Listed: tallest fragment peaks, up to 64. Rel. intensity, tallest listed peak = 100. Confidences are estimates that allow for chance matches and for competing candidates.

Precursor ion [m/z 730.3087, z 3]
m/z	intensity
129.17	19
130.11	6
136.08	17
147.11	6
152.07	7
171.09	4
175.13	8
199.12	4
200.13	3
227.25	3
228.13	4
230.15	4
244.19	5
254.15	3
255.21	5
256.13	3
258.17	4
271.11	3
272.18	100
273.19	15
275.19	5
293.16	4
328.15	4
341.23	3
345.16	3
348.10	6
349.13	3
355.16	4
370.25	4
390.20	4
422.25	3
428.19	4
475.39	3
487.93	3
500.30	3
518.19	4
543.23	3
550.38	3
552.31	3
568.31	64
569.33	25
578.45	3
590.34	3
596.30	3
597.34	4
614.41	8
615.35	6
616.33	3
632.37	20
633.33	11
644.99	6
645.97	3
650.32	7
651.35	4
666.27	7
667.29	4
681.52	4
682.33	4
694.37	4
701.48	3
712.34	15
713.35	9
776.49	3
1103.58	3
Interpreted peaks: none
Proposed peptides: none found

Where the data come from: Organism: Mus musculus. Instrument used: Orbitrap Fusion Lumos. Fragment tolerance: 0.5 m/z.